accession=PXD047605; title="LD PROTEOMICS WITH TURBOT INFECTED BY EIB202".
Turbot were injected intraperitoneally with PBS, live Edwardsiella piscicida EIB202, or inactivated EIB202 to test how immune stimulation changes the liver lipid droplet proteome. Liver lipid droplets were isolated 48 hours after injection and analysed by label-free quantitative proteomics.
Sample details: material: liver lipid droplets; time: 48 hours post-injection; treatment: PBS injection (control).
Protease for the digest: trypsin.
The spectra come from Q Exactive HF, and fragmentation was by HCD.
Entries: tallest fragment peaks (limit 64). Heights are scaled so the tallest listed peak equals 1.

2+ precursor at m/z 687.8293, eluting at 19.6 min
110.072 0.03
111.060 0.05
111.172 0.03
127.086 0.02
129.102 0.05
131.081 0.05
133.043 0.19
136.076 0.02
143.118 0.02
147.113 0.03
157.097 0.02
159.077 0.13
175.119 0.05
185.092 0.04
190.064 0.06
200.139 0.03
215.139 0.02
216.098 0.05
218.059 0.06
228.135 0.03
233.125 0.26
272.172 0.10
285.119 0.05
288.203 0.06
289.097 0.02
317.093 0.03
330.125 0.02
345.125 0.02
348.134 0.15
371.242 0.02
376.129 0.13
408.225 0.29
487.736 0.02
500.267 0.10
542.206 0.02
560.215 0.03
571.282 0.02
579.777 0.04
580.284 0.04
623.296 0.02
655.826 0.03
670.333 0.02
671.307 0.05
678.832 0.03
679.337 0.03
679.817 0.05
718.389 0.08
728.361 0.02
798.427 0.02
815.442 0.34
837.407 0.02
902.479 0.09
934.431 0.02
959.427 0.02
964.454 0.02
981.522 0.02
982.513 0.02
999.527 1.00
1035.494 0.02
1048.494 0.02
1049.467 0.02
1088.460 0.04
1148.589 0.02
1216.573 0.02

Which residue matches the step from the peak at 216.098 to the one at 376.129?
The gap equals 160.031 and corresponds to cysteine (C) with carbamidomethylation, which has a residue mass of 160.031.

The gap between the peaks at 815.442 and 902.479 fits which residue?
Peak-to-peak difference 87.037; matches serine (S), residue mass 87.032.

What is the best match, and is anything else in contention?
SAGC[Carbamidomethyl]PSPPSYVPR
Conf.: very high, 99%

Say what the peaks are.
175.119 (y1), 272.172 (y2), 371.242 (y3), 718.389 (y6), 815.442 (y7), 408.225 (y7++), 902.479 (y8), 999.527 (y9), 500.267 (y9++), 580.284 (y10++), 1216.573 (y11), 159.077 (b2), 216.098 (b3), 376.129 (b4), 560.215 (b6), 981.522 (y9-H2O), 571.282 (y10-H2O++), 542.206 (b6-H2O), 131.081 (a2), 348.134 (a4), 157.097 (internal PS-CO), 185.092 (internal PS), 190.064 (internal GC[Carbamidomethyl]-CO), 218.059 (internal GC[Carbamidomethyl]), 289.097 (internal AGC[Carbamidomethyl]), 345.125 (internal C[Carbamidomethyl]PS), 133.043 (Imm-C(cam)), 136.076 (Imm-Y)

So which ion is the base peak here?
m/z 999.527 is due to y9, that is, the last 9 residues (PSPPSYVPR), charge 1+.